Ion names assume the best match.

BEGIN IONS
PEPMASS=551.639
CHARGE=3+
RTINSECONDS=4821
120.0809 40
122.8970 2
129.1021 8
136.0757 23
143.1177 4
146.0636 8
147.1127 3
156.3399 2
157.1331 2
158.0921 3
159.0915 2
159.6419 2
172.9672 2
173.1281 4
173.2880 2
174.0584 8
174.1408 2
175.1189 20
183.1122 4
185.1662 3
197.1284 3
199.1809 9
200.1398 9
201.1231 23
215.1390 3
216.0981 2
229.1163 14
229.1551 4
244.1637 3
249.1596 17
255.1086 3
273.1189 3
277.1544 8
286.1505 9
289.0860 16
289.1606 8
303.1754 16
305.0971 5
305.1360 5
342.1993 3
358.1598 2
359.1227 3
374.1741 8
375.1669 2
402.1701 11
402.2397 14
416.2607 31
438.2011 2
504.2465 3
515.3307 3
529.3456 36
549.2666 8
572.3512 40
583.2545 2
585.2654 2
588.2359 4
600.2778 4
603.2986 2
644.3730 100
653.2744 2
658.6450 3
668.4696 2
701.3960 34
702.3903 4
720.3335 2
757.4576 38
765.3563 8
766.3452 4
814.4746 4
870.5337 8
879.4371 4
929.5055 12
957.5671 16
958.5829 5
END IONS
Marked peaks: 175.1189: y1, 303.1754: y2, 416.2607: y3, 529.3456: y4, 644.3730: y5, 757.4576: y6, 870.5337: y7, 957.5671: y8, 277.1544: b2, 549.2666: b5, 158.0921: y1-NH3, 286.1505: y2-NH3, 765.3563: b7-H2O, 766.3452: b7-NH3, 249.1596: a2, 173.1281: SL-CO internal, 183.1122: SL-H2O internal, 201.1231: SL internal, 216.0981: NT internal, 229.1163: ID internal, 255.1086: GNT-H2O internal, 273.1189: GNT internal, 342.1993: LID internal, 120.0809: immonium F, 136.0757: immonium Y
Proposed peptide: LYGNTFSLIDLLQR (prob. 0.99)
Mods: none | Theoretical neutral mass: 1651.8934 Da | Cleavages seen: 10 of 13 | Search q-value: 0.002 | Source protein: Nicotinate phosphoribosyltransferase (PSYICH_LOCUS2535, A0A9P0G5T0) | Species: Psylliodes chrysocephalus | Precursor neutral mass: 1651.895 Da | Stretches of unproven order: L1-Y2, G3-T5

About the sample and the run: The sample under study is from Psylliodes chrysocephalus. Sample details: material: whole body, adult females (pool of 4). Proteins were digested with trypsin. Tandem mass spectra were obtained on Q Exactive by means of HCD fragmentation.